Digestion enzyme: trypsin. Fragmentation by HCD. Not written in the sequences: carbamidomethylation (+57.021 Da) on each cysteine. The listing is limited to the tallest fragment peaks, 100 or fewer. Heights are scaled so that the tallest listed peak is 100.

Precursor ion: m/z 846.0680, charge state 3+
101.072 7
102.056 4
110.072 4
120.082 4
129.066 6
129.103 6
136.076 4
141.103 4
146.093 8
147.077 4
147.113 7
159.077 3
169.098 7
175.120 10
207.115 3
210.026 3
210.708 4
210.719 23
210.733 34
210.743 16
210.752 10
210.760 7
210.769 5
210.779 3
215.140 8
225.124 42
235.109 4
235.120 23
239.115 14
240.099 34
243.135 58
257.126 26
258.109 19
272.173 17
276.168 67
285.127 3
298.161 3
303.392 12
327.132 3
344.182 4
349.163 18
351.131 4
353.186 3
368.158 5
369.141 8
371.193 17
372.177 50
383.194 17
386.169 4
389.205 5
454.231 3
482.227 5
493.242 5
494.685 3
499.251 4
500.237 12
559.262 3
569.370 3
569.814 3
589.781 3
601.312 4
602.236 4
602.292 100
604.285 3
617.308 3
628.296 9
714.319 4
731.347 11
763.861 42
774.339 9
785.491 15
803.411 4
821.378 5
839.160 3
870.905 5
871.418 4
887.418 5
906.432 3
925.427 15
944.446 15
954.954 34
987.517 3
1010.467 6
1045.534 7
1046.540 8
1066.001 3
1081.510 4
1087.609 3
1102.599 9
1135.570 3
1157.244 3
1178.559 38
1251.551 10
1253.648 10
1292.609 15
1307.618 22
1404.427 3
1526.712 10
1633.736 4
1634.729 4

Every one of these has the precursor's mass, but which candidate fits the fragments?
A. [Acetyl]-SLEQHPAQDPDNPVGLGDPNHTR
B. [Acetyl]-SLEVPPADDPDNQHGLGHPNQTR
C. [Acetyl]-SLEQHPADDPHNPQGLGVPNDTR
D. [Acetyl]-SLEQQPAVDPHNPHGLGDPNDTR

Candidate D. b and y ions matched: 7 for A, 4 for B, 6 for C and 20 for D.

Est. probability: 0.99
Fragment annotation: 101.072 is immonium Q; 102.056 is a1; 110.072 is immonium H; 141.103 is int. PA-CO; 169.098 is int. PA; 175.120 is y1; 215.140 is a2; 225.124 is b2-H2O; 235.120 is int. PH; 240.099 is int. EQ-H2O; 243.135 is b2; 257.126 is int. QQ; 258.109 is int. EQ; 276.168 is y2; 327.132 is int. DPN; 344.182 is a3; 349.163 is int. PHN; 353.186 is int. LEQ-H2O; 368.158 is int. EQQ-H2O; 371.193 is int. LEQ; 372.177 is b3; 383.194 is int. PAVD; 386.169 is int. EQQ; 482.227 is b4-H2O; 499.251 is int. LEQQ; 500.237 is b4; 589.781 is y11++; 602.292 is y5; 617.308 is int. PAVDPH; 628.296 is b5; 763.861 is y14++; 774.339 is y7; 821.378 is y15++; 870.905 is y16++; 887.418 is y8; 906.432 is y17++; 944.446 is y9; 954.954 is y18++; 1081.510 is y10; 1178.559 is y11; 1292.609 is y12; 1526.712 is y14